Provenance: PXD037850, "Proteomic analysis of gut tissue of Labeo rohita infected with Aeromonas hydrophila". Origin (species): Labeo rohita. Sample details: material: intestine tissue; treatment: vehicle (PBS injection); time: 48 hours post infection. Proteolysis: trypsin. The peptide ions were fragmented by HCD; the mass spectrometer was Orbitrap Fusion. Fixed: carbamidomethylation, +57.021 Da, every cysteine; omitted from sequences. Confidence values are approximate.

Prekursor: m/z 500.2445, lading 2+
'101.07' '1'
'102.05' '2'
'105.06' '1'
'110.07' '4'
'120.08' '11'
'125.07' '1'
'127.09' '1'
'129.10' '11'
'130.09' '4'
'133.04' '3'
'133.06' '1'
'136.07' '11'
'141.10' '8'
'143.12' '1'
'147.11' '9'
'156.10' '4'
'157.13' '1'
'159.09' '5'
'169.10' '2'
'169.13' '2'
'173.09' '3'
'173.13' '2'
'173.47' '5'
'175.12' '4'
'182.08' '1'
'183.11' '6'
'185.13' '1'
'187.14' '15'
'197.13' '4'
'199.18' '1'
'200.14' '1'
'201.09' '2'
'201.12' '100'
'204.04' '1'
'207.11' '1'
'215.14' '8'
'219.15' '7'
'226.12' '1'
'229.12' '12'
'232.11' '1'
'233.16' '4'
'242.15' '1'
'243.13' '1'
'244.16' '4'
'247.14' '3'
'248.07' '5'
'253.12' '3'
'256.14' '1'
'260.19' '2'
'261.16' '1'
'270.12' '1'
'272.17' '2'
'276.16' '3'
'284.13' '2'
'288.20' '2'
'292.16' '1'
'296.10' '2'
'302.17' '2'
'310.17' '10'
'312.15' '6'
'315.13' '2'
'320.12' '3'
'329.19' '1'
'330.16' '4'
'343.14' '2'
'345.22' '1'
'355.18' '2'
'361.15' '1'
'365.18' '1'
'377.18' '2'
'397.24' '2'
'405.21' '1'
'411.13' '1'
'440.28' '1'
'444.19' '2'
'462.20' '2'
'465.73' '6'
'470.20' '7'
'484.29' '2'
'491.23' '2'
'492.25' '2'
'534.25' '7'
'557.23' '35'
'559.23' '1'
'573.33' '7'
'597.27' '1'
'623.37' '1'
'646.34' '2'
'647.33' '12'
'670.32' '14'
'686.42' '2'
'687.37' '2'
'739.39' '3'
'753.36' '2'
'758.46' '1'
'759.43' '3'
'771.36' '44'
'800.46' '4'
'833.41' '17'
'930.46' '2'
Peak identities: 147.11 y1 +K | 310.17 y2 +Y | 470.20 y3 +C | 557.23 y4 +S | 670.32 y5 +I | 771.36 y6 +T | 229.12 b2 +DI | 330.16 b3 +T | 129.10 y1-18 | 130.09 y1-17 | 292.16 y2-18 | 753.36 y6-18 | 377.18 y6-18^2+ | 312.15 b3-18 | 201.12 a2 | 302.17 a3 | 491.23 prec-18^2+ | 187.14 int IT-28 | 197.13 int IT-18 | 215.14 int IT | 248.07 int SC | 343.14 int ISC-18 | 361.15 int ISC | 411.13 int SCY | 462.20 int TISC | 133.04 imm(C(cam)) | 136.07 imm(Y)
Rank 1: DITISCYK
Confidence: 99%
Modifications: only the fixed ones
Intensity explained: 60%
Bonds covered: 6 of 7
Source protein: Fermitin family-like protein (ROHU_036487, A0A498N232)
Order taken from the database: D1-I2
Likely interfering peptide: AENLGEVLR/2 at m/z 500.77, with 175.12 y1 | 201.09 b2 | 288.20 y2 | 315.13 b3 | 573.33 y5 | 686.42 y6 | 800.46 y7